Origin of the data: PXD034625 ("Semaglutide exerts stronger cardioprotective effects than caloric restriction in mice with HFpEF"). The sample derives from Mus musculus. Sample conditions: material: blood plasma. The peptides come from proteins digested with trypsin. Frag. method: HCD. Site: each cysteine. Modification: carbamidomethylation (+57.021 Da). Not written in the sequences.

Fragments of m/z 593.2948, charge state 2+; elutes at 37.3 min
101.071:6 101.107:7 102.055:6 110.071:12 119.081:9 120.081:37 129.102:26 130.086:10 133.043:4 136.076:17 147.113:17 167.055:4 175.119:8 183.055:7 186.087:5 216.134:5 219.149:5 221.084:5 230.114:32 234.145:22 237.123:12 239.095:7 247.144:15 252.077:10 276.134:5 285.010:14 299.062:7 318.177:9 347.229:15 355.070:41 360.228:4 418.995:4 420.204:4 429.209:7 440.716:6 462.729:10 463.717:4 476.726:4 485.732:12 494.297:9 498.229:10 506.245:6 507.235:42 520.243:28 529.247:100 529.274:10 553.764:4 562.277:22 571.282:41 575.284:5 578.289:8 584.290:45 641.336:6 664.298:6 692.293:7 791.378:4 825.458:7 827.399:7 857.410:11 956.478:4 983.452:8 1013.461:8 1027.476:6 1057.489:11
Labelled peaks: y1 147.113, y2 234.145, y3 347.229, y4 494.297, y7 857.410, y7++ 429.209, y8 956.478, b2 230.114, b6 692.293, y1-H2O 129.102, y1-NH3 130.086, y2-H2O 216.134, y7-H2O++ 420.204, a6 664.298, parent-H2O++ 584.290, int VFL 360.228, Q immonium 101.071, K immonium 101.107, F immonium 120.081
Peptide: TQVPEVFLSK and a calcium ion in place of two protons (+37.947 Da), position not fixed by the fragments, probable
Protein match: Vitamin D-binding protein (Gc, P21614) | Protein positions: 354-363 | Protein's organism: Mus musculus